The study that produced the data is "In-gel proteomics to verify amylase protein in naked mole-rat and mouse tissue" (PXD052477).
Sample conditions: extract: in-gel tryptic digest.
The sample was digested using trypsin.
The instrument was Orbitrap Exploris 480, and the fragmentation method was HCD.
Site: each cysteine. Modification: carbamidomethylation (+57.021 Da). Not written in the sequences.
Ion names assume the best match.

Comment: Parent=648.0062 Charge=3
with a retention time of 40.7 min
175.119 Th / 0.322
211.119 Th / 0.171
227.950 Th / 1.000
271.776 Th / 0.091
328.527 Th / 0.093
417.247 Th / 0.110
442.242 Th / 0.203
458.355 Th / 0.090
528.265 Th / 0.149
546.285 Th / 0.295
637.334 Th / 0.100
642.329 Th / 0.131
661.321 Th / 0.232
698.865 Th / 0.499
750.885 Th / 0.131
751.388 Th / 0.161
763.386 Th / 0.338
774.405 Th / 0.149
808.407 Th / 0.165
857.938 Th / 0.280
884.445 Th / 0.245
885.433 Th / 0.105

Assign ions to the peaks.
ion	m/z
y(1)	175.119
y(3)	417.247
y(4)	546.285
y(5)	661.321
y(6)	774.405
y(12)²⁺	750.885
y(13)²⁺	808.407
y(14)²⁺	857.938
b(4)	442.242
b(9)²⁺	528.265
b(12)²⁺	698.865
b(13)²⁺	763.386
b(15)²⁺	884.445
b(2)-NH3	211.119
prec-NH3³⁺	642.329
y(12)²⁺ isotope	751.388

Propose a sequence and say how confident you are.
1) ARVDVERDNLIDELQ(deam)R (98%)

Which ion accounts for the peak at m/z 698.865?
At m/z 698.865: b(12)²⁺, corresponding to the first 12 residues (ARVDVERDNLID), charge 2+.

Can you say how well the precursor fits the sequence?
The mass error is +2.7 ppm, as the calculated m/z is 648.0045.

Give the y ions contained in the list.
y1, y3, y4, y5, y6, y12, y13 and y14.